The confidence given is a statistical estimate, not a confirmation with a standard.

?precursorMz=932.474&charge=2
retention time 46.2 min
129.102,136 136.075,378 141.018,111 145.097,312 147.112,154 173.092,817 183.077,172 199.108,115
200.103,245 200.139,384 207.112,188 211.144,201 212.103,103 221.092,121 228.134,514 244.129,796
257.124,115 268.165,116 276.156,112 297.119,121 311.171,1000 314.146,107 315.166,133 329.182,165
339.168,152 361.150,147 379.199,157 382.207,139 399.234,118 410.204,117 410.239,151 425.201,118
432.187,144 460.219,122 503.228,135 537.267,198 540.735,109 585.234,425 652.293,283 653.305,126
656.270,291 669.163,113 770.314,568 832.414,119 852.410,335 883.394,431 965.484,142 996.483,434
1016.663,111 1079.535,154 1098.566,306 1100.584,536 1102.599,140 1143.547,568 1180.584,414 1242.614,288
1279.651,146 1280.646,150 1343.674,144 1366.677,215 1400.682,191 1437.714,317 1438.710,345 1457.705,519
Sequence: AQGGIASVTNLSIDNFEK
How sure: near certain, 99%
Molecular formula: C80H130N22O29 | Explained intensity: 36% | Cleavages seen: 14 of 17 | Measured neutral mass: 1862.933 Da | Order not shown by the fragments: A1-Q2, S12-I13, N15-F16
Fragment annotation: y1-H2O (129.102), y1 (147.112), b2-NH3 (183.077), b2 (200.103), internal GGI (228.134), b3 (257.124), y2 (276.156), b4-NH3 (297.119), internal TNL-H2O (311.171), b4 (314.146), internal VTN (315.166), internal TNL (329.182), b5-NH3 (410.204), y4 (537.267), y5 (652.293), y7 (852.410), y8 (965.484), y9 (1079.535), y10 (1180.584), y11 (1279.651), y11 isotope (1280.646), y12 (1366.677), y13 (1437.714), y13 isotope (1438.710)
Probably mixed in: TAAYGGTVFLINAC(+57.02)YDK, charge 2, m/z 932.45; its peaks: b2 (173.092), b3 (244.129), y3 (425.201), y4 (585.234), y5 (656.270), y6 (770.314), y7 (883.394), y8 (996.483), y9 (1143.547), y10 (1242.614), y11 (1343.674), y12 (1400.682), y13 (1457.705)

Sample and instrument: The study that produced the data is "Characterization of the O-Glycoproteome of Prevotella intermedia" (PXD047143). The specimen is from Prevotella intermedia ATCC 25611 = DSM 20706. Experimental condition: strain: ATCC 25611. Proteolytic enzyme: trypsin. The spectra were recorded on Orbitrap Fusion Lumos.